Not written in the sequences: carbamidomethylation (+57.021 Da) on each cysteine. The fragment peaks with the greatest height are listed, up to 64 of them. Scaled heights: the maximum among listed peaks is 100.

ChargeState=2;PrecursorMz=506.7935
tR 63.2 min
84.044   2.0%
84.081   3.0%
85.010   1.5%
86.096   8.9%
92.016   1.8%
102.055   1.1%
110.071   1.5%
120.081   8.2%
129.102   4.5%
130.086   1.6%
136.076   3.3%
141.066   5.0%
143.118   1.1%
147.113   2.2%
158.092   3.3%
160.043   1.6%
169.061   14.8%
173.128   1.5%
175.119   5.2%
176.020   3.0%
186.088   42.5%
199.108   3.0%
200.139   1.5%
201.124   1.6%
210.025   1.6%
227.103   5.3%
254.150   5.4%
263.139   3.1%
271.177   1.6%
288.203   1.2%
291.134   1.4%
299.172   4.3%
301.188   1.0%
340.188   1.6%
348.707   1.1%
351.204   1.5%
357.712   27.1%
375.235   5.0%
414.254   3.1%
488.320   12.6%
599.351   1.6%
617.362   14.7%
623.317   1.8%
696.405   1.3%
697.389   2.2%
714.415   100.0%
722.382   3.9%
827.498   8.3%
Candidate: ANLPEISLR
Match probability: 99%
Next best: none
Molecular formula: C44H77N13O14
Calculated mass: 1011.5713 Da
Mass error: +1.1 ppm
From protein: Uncharacterized protein (KIW84_073813, A0A9D4ZW25)
Species: Pisum sativum
Residues whose order the peaks leave open: A1-N2
Labelled peaks: 175.12 -> y1 | 288.20 -> y2 | 375.24 -> y3 | 488.32 -> y4 | 617.36 -> y5 | 714.42 -> y6 | 357.71 -> y6++ | 827.50 -> y7 | 414.25 -> y7++ | 186.09 -> b2 | 299.17 -> b3 | 599.35 -> y5-H2O | 696.41 -> y6-H2O | 697.39 -> y6-NH3 | 348.71 -> y6-H2O++ | 169.06 -> b2-NH3 | 158.09 -> a2 | 271.18 -> a3 | 173.13 -> IS-CO internal | 199.11 -> PE-CO internal | 201.12 -> IS internal | 227.10 -> PE internal | 340.19 -> LPE internal | 84.04 -> imm. E-H2O | 86.10 -> imm. L/I | 102.06 -> imm. E

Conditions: Sample species: Lathyrus oleraceus. Conditions of this sample: material: chloroplast membrane fraction; extract: sucrose gradient membrane fraction, in-gel tryptic digest. Peptides were generated by digestion with trypsin. Which instrument? Orbitrap Eclipse.